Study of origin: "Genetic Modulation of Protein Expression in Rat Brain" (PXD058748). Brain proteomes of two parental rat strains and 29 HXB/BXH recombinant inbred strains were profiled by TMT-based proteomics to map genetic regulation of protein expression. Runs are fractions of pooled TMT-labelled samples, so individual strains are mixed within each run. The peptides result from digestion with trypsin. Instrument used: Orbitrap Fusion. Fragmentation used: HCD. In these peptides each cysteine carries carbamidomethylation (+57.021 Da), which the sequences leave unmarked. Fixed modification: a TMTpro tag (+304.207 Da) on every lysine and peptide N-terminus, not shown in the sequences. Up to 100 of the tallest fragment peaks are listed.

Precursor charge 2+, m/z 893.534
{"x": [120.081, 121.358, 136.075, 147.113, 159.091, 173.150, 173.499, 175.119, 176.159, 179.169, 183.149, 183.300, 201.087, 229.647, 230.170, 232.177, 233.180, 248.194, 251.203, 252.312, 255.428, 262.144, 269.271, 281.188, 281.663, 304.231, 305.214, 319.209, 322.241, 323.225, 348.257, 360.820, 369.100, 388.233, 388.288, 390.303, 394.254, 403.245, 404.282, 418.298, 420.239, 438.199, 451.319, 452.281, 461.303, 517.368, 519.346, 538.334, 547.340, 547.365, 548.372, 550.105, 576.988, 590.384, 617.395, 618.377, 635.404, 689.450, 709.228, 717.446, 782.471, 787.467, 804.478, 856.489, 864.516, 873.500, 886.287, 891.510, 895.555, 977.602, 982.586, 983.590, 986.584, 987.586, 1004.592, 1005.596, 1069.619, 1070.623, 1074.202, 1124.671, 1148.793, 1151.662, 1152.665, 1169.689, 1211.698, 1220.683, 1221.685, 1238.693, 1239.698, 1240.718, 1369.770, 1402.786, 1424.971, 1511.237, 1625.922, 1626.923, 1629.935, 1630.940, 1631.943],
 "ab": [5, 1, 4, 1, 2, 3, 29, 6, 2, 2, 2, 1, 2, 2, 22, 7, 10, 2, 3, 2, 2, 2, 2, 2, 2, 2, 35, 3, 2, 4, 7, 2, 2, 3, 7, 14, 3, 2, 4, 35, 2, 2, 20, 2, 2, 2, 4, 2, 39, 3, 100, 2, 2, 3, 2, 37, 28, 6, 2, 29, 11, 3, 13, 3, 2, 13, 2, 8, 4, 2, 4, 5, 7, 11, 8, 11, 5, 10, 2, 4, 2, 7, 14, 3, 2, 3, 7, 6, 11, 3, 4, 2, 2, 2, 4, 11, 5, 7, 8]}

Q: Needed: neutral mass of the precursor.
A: Result 1785.053 Da; calc: (m/z − 1.00728) × 2.

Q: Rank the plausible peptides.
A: LEAVSSLFSPK [99%]

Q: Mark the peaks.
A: 120.081 = Imm-F, 201.087 = internal-EA, 305.214 = whole tag, 390.303 = a1, 418.298 = b1, 451.319 = y1, 519.346 = a2, 547.340 = b2, 548.372 = y2, 590.384 = a3, 617.395 = y3-H2O, 618.377 = b3, 635.404 = y3, 689.450 = a4, 717.446 = b4, 782.471 = y4, 804.478 = b5, 873.500 = b6-H2O, 891.510 = b6, 895.555 = y5, 982.586 = y6, 983.590 = y6 isotope, 986.584 = b7-H2O, 1004.592 = b7, 1069.619 = y7, 1151.662 = b8, 1220.683 = b9-H2O, 1238.693 = b9

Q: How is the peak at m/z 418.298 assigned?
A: That peak, m/z 418.298, is b1: the first residue (L), charge 1+.

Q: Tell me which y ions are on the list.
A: y1, y2, y3, y4, y5, y6 and y7.